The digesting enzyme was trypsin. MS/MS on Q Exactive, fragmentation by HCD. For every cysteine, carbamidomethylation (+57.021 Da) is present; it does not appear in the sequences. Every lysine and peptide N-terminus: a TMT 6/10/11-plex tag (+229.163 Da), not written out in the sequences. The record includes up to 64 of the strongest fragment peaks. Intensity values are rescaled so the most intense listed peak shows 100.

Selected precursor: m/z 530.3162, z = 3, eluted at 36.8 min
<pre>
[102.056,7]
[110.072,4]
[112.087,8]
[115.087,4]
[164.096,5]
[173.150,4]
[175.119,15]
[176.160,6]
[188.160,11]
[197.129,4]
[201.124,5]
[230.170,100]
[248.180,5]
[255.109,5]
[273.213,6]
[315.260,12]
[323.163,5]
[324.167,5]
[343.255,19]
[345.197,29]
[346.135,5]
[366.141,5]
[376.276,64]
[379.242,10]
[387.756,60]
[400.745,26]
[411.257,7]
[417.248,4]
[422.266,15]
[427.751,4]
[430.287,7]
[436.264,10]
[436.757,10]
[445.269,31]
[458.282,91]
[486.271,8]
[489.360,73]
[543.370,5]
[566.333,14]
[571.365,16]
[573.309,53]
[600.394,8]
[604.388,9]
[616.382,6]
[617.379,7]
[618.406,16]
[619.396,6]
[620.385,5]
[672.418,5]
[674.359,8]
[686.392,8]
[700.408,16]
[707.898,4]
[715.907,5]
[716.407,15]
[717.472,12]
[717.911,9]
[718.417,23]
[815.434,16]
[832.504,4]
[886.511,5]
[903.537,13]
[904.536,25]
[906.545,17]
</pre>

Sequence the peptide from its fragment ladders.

The precursor at m/z 530.3162, charge 3+, has a neutral mass of 1587.927 Da.

With water plus a proton (19.018) as the starting point, the y ladder from the C-terminus reads:
y1 376.276: +357.258 = K(+229.16)
y2 489.360: +113.084 = L/I
y3 618.406: +129.046 = E
Taking the last y ion from MH+ leaves 970.53 = an unread stretch

b fragments, read from the N-terminus, starting with one proton (1.007):
b1 343.255: +342.248 = L/I with the terminal +229.16
b2 458.282: +115.027 = D
b3 571.365: +113.083 = L/I
b4 700.408: +129.043 = E
b5 815.434: +115.026 = D

Across the two ladders, b 815.434 to the complement of y 618.406: 156.10 = R

The match is LDIEDREIK (calculated mass 1587.924 Da). The ladders do not distinguish L from I.

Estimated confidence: very high
Identified fragments:
* 230.170 = intact tag
* 458.282 = b2
* 489.360 = y2
* 376.276 = y1
* 387.756 = y4 2+
* 445.269 = y5 2+
* 343.255 = b1
* 618.406 = y3
* 571.365 = b3
* 700.408 = b4
* 815.434 = b5
* 566.333 = y7 2+
* 315.260 = a1
* 379.242 = y4-NH3 2+
* 436.264 = y5-H2O 2+
* 436.757 = y5-NH3 2+
* 112.087 = Imm-R-NH3
* 486.271 = b6 2+
* 600.394 = y3-H2O
* 102.056 = Imm-E
* 430.287 = a2
* 672.418 = a4
* 543.370 = a3